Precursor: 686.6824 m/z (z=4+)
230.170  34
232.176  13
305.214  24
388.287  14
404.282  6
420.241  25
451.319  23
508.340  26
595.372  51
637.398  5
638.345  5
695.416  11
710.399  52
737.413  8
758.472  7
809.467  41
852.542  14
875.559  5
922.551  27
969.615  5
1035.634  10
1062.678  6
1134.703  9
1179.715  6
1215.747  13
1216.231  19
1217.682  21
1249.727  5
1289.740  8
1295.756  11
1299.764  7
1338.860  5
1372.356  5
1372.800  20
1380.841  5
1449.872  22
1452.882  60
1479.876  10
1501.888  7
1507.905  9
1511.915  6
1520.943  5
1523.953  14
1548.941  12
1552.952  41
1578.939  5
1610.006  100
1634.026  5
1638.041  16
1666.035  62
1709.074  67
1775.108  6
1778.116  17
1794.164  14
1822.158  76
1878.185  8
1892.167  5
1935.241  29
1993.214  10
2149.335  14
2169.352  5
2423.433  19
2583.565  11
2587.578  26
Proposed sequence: (+304.21)-DK(+304.21)PLK(+304.21)DVIIVDSGK(+304.21)
Confidence: 99%
Molecular formula: C100[13C]28H219N21[15N]8O34 | Theoretical neutral mass: 2742.7001 Da | Bonds covered: 12 of 13 | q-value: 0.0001 | Taxon: Mus musculus | Order not shown by the fragments: P3-L4
Peak labels: b6 at 1610.006; b8 at 1822.158; b7 at 1709.074; y4 at 710.399; y3 at 595.372; y5 at 809.467; b9 at 1935.241; y6 at 922.551; y2 at 508.340; b1 at 420.241; cleaved tag at 305.214; y1 at 451.319; b2 at 852.542; a8 at 1794.164; b11 at 2149.335; y7 at 1035.634; y8 at 1134.703; int(PLK(+304.21)D) at 758.472; b4 at 1062.678; y9 at 1249.727; y12 at 1892.167; precursor^2 at 1372.356

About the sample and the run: This sample is of Mus musculus origin. Conditions of this sample: material: chondrocytes; extract: total protein (unenriched); fraction: 12. Protease for the digest: trypsin. Spectra were acquired on Orbitrap Fusion Lumos.